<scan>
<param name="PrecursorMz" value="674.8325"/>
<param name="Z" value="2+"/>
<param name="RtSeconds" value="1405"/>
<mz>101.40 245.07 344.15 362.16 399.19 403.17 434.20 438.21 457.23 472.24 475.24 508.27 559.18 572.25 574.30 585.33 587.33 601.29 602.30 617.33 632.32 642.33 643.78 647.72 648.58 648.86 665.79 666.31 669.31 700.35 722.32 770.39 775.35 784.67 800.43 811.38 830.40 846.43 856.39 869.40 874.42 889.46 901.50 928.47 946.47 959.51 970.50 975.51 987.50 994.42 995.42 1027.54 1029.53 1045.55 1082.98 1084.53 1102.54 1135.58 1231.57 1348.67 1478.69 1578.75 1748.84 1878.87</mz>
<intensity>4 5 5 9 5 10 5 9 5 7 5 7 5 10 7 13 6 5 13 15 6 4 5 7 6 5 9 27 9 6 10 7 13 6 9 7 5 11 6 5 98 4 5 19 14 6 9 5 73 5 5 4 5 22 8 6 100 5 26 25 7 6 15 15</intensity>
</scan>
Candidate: SSEVKEDVIDEV, near certain
PTMs: none; Monoisotopic mass: 1347.6406 Da; Explained intensity: 56%; Backbone bonds with an ion: 7 of 11; Protein match: Ca2:Cation Antiporter (CaCA) Family (AM587_10002516, W2MDT9); Location: 224-235; Neutral mass: 1347.650 Da; Cleavage: one end was not made by the enzyme; Residues the ladder does not order: S1-E3, K5-D7
Marked peaks: b10 1102.54, b8 874.42, b9 987.50, parent-NH3²⁺ 666.31, b11 1231.57, y9 1045.55, y8-H2O 928.47, y8 946.47, b7 775.35, y3 362.16, internal VKED 472.24, y5 574.30, a9 959.51, b10-H2O 1084.53, y4 475.24, y3-H2O 344.15, y4-H2O 457.23, y9-H2O 1027.54

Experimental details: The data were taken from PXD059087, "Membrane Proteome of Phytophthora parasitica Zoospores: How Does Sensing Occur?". This one is from Phytophthora nicotianae. Experimental condition: material: zoospore flagella membrane fraction; time: zoospore stage; medium: V8 liquid medium, then 2% water agar for 7 days, zoospores released in water; extract: membrane-enriched (Mem-PER), SDS-PAGE gel band in-gel tryptic digest. Cleavage enzyme: trypsin. The peptides were measured on timsTOF Pro.